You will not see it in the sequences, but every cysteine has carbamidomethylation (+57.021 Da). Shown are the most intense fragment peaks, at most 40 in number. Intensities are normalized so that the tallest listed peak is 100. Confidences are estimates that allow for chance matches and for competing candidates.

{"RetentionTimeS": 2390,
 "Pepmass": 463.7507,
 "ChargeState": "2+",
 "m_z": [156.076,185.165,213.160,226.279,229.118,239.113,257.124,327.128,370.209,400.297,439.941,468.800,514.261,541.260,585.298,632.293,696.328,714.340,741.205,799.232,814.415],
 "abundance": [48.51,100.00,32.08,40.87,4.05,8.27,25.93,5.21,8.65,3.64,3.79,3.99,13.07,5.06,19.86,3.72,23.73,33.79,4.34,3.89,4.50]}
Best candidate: LVEAGSLTH
How sure: 0.99
Theoretical neutral mass: 925.4869 Da | Backbone bonds with an ion: 6 of 8 | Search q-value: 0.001 | From protein: isoleucine--tRNA ligase (CHLRE_16g651750v5, A8J9F3) | Protein positions: 410-418 | Species: Chlamydomonas reinhardtii | Measured neutral mass: 925.487 Da | Stretches of unproven order: L1-V2, G5-S6
Matched peaks: 185.17 -> a2, 156.08 -> y1, 714.34 -> y7, 213.16 -> b2, 257.12 -> y2, 696.33 -> y7-H2O, 585.30 -> y6, 514.26 -> y5, 370.21 -> y3, 239.11 -> y2-H2O, 229.12 -> internal VE

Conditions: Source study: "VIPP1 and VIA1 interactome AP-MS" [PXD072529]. Species in the dataset: Synechocystis sp. PCC 6803 and Chlamydomonas reinhardtii. Sample conditions: extract: co-immunoprecipitation eluate, in-gel trypsin digest. Protease for the digest: trypsin. Precursor fragmentation: HCD.